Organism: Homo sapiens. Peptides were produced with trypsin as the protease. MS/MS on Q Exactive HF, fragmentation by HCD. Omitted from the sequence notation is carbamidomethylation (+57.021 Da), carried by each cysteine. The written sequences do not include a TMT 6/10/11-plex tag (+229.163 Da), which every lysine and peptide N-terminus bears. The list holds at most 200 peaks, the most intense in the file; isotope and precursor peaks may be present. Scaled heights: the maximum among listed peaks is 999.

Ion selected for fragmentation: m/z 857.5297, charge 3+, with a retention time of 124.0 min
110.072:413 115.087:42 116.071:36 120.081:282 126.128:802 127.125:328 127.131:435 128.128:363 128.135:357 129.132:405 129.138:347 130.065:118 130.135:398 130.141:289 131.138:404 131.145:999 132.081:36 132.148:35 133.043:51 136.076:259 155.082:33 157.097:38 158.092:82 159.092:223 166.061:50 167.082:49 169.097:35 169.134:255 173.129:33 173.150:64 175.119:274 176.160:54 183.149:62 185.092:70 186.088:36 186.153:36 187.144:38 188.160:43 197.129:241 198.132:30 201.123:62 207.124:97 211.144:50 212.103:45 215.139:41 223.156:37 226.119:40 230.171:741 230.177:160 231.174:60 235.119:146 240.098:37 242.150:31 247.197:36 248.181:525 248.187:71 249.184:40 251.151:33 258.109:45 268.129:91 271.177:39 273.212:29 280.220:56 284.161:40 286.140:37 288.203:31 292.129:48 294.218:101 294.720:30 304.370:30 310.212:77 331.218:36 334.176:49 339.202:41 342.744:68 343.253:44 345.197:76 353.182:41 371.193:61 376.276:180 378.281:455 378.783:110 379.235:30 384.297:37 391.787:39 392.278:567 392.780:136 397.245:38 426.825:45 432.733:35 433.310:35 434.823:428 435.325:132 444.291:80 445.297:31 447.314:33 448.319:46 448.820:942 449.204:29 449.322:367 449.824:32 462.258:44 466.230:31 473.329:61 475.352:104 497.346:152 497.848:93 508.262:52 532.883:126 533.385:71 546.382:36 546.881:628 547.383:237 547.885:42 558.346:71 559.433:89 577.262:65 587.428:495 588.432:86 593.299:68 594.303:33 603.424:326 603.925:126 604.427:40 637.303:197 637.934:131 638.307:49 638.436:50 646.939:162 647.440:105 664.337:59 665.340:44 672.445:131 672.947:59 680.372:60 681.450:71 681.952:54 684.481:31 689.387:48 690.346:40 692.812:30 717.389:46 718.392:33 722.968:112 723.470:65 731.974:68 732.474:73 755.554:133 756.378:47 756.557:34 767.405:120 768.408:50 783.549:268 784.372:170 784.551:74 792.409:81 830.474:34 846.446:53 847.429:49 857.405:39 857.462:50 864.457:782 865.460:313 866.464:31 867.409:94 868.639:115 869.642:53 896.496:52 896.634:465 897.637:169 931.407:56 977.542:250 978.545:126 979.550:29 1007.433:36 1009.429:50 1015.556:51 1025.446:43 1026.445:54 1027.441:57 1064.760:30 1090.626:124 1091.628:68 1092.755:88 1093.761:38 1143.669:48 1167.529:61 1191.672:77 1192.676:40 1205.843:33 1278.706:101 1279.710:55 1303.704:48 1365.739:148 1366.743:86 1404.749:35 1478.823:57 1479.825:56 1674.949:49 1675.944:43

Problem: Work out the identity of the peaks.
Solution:
175.119 → y1
288.203 → y2
680.372 → y5
767.405 → y6
864.457 → y7
432.733 → y7^2+
977.542 → y8
1090.626 → y9
1191.672 → y10
1278.706 → y11
1365.739 → y12
1478.823 → y13
1674.949 → y15
587.428 → b1
294.218 → b1^2+
684.481 → b2
342.744 → b2^2+
783.549 → b3
392.278 → b3^2+
896.634 → b4
448.820 → b4^2+
497.346 → b5^2+
1092.755 → b6
546.881 → b6^2+
1205.843 → b7
603.424 → b7^2+
646.939 → b8^2+
158.092 → y1-NH3
271.177 → y2-NH3
846.446 → y7-H2O
847.429 → y7-NH3
637.934 → b8-H2O^2+
681.450 → b9-H2O^2+
731.974 → b10-H2O^2+
559.433 → a1
755.554 → a3
868.639 → a4
1064.760 → a6
157.097 → internal PS-CO
167.082 → internal PS-H2O
169.134 → internal PV-CO
173.129 → internal LS-CO
183.149 → internal IP-CO
185.092 → internal PS
187.144 → internal TI-CO
197.129 → internal PV
201.123 → internal LS
211.144 → internal IP
215.139 → internal TI
242.150 → internal QI
268.129 → internal PST-H2O
286.140 → internal PST
292.129 → internal YQ
310.212 → internal PVI
397.245 → internal PVLS
449.204 → internal PSTY
577.262 → internal PSTYQ
690.346 → internal PSTYQI
136.076 → imm Y
230.171 → whole tag
126.128 → tag reporter
127.125 → tag reporter
127.131 → tag reporter
128.128 → tag reporter
128.135 → tag reporter
129.132 → tag reporter
129.138 → tag reporter
130.135 → tag reporter
130.141 → tag reporter
131.138 → tag reporter
131.145 → tag reporter
132.148 → tag reporter isotope
198.132 → internal PV isotope
231.174 → whole tag isotope
294.720 → b1^2+ isotope
392.780 → b3^2+ isotope
449.322 → b4^2+ isotope
449.824 → b4^2+ 2nd isotope
497.848 → b5^2+ isotope
547.383 → b6^2+ isotope
547.885 → b6^2+ 2nd isotope
588.432 → b1 isotope
603.925 → b7^2+ isotope
604.427 → b7^2+ 2nd isotope
638.436 → b8-H2O^2+ isotope
647.440 → b8^2+ isotope
681.952 → b9-H2O^2+ isotope
732.474 → b10-H2O^2+ isotope
756.557 → a3 isotope
768.408 → y6 isotope
784.551 → b3 isotope
865.460 → y7 isotope
866.464 → y7 2nd isotope
869.642 → a4 isotope
897.637 → b4 isotope
978.545 → y8 isotope
979.550 → y8 2nd isotope
1091.628 → y9 isotope
1093.761 → b6 isotope
1192.676 → y10 isotope
1279.710 → y11 isotope
1366.743 → y12 isotope
1479.825 → y13 isotope
1675.944 → y15 isotope

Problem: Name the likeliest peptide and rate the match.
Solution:
1. KPVIPVLSSTILPSTYQIR [99%]